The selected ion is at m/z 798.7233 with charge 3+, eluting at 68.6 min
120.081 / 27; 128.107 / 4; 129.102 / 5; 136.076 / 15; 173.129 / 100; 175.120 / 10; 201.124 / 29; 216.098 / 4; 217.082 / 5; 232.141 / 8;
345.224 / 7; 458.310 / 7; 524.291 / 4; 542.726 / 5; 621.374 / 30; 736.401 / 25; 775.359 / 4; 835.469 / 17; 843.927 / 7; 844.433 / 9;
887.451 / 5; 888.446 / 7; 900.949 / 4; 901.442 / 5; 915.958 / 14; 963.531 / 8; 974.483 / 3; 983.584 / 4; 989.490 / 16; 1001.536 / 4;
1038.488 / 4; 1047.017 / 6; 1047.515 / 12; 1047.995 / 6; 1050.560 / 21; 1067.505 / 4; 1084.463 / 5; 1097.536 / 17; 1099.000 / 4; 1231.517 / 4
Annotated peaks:
  175.120 y1 +R
  232.141 y2 +G
  345.224 y3 +L
  458.310 y4 +L
  621.374 y5 +Y
  736.401 y6 +D
  835.469 y7 +V
  963.531 y8 +Q
  1050.560 y9 +S
  843.927 y14^2+
  887.451 y15^2+ +S
  915.958 y16^2+ +G
  989.490 y17^2+ +F
  1097.536 y19^2+ +TD
  201.124 b2 +SI
  1084.463 b10
  1231.517 b11 +F
  1038.488 y18-17^2+
  173.129 a2
  216.098 SQ internal
  217.082 TD internal
  120.081 immonium F
  136.076 immonium Y
  844.433 y14^2+ iso1
Proposed peptide: SITDFGSPEQFLSQVDYLLGR and a sodium ion in place of a proton (+21.982 Da), position not fixed by the fragments - 90%

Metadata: The protease used was trypsin. Fragmentation was carried out by HCD.